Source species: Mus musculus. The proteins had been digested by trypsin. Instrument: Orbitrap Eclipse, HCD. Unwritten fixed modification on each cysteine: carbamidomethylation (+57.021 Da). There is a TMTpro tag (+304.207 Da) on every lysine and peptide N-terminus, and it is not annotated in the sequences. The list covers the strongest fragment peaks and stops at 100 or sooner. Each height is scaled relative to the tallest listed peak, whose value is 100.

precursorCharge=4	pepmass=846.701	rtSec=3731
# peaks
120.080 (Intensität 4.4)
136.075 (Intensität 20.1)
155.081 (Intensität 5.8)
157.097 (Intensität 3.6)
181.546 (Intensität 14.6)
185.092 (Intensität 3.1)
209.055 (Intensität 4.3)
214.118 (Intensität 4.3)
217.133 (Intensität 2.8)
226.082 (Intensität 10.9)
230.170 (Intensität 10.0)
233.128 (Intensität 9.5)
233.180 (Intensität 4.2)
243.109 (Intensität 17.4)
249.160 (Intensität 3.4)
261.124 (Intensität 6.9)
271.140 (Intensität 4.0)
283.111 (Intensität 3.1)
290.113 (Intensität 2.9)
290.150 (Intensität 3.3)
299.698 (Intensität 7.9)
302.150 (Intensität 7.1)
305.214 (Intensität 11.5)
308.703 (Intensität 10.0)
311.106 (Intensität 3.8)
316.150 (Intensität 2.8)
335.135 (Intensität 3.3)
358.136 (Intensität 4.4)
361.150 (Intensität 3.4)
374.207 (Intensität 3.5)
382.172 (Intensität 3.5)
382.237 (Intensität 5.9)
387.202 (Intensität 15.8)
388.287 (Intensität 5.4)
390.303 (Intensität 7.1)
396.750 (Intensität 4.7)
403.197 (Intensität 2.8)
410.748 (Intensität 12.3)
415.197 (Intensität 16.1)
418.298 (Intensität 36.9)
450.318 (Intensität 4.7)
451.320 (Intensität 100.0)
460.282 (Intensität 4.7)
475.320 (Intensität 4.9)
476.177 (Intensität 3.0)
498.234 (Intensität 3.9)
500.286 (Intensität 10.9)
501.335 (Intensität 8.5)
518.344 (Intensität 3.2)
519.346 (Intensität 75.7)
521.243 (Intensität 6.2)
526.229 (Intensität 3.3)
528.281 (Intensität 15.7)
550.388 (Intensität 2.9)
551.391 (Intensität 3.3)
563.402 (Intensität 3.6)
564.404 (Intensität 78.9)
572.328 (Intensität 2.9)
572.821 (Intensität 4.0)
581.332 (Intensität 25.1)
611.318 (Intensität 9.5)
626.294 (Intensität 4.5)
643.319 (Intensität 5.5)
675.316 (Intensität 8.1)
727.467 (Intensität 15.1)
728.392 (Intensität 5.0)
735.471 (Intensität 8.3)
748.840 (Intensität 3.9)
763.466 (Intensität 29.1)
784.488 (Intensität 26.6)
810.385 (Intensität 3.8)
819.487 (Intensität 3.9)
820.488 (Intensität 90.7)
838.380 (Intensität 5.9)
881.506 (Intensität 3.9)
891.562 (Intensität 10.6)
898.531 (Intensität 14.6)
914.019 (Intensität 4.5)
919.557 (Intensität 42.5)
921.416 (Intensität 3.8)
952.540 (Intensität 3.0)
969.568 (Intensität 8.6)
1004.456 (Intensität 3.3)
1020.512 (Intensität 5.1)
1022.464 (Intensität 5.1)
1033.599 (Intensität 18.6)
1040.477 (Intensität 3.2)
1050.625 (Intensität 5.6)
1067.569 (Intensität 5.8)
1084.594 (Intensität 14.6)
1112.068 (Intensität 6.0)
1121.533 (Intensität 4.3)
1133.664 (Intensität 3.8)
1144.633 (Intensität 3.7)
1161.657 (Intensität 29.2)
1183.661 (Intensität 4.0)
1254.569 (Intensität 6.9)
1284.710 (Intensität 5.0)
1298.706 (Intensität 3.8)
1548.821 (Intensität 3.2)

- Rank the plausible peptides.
  ITPFGVNQPGPYIM[+15.9949]YTTVDANGYLK
Estimated confidence: confident

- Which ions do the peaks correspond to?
  120.080 (F immonium), 136.075 (Y immonium), 155.081 (PG internal), 157.097 (GV internal), 214.118 (VN internal), 233.128 (PY-28 internal), 243.109 (NQ internal), 261.124 (PY internal), 271.140 (GVN internal), 283.111 (M[+15.9949]Y-28 internal), 302.150 (PFG internal), 305.214 (cleaved tag), 311.106 (M[+15.9949]Y internal), 316.150 (TVD internal), 335.135 (NGY internal), 358.136 (DANG internal), 374.207 (PYI internal), 390.303 (a1), 403.197 (TPFG internal), 415.197 (PGPY internal), 418.298 (b1), 451.320 (y1), 501.335 (b2-18), 519.346 (b2), 521.243 (PYIM[+15.9949] internal), 528.281 (PGPYI internal), 564.404 (y2), 643.319 (PFGVNQ internal), 675.316 (PGPYIM[+15.9949] internal), 727.467 (y3), 735.471 (a4), 763.466 (b4), 784.488 (y4), 820.488 (b5), 881.506 (y5-17), 891.562 (a6), 898.531 (y5), 919.557 (b6), 952.540 (y6-17), 969.568 (y6), 1033.599 (b7), 1067.569 (y7-17), 1084.594 (y7), 1112.068 (y17^2), 1133.664 (a8), 1144.633 (b8-17), 1161.657 (b8), 1183.661 (y8), 1284.710 (y9), 1298.706 (b10-17), 1548.821 (y11)

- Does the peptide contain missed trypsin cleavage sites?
  The peptide contains none.